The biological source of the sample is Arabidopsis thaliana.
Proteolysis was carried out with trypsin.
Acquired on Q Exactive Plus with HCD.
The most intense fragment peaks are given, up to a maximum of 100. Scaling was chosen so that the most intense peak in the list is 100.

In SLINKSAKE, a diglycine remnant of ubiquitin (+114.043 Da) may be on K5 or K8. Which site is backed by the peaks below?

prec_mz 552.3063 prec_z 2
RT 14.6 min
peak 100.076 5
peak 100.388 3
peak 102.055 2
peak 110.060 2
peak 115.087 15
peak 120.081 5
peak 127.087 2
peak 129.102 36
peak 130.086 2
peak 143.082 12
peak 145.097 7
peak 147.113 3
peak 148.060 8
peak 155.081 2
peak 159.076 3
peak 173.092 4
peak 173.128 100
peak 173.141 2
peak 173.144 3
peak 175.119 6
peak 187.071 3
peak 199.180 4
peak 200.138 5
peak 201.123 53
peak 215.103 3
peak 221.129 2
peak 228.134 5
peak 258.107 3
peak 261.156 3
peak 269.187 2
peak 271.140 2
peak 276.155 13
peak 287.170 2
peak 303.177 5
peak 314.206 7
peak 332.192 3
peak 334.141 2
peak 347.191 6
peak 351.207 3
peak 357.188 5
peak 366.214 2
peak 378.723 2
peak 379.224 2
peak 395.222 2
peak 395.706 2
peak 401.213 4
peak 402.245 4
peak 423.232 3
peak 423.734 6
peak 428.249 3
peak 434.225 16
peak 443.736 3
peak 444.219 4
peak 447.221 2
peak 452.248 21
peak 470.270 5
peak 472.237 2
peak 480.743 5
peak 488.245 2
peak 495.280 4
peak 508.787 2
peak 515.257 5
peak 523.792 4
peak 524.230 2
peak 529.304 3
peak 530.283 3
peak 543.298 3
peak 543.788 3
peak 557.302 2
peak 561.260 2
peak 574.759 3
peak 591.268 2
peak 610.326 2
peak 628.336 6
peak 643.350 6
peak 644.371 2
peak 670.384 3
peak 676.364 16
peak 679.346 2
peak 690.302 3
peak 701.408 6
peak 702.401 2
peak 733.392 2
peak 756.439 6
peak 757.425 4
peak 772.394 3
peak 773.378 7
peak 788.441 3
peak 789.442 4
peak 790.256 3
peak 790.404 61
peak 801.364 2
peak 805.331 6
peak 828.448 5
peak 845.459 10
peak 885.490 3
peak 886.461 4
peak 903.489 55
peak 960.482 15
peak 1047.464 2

SLINK(+114.04)SAKE, modified at K5. Ion evidence (y2 at 276.155, y3 at 347.191 and y4 at 434.225) fits K5, not K8.

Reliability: firm
Peak labels: {"102.055": "imm E", "148.060": "y1", "159.076": "internal-SA", "173.128": "a2", "200.138": "internal-AK", "201.123": "b2", "228.134": "internal-IN", "276.155": "y2", "287.170": "internal-SAK", "314.206": "b3", "347.191": "y3", "357.188": "internal-NK(+114.04)", "395.706": "y6++", "401.213": "internal-K(+114.04)SA", "428.249": "b4", "434.225": "y4", "443.736": "y7-NH3++", "444.219": "internal-NK(+114.04)S", "452.248": "y7++", "470.270": "b8-NH3++", "508.787": "y8++", "515.257": "internal-NK(+114.04)SA", "529.304": "internal-K(+114.04)SAK", "543.298": "precursor-H2O++", "543.788": "precursor-NH3++", "557.302": "internal-INK(+114.04)S", "670.384": "b5", "676.364": "y5", "757.425": "b6", "772.394": "y6-H2O", "773.378": "y6-NH3", "790.404": "y6", "828.448": "b7", "886.461": "y7-NH3", "903.489": "y7"}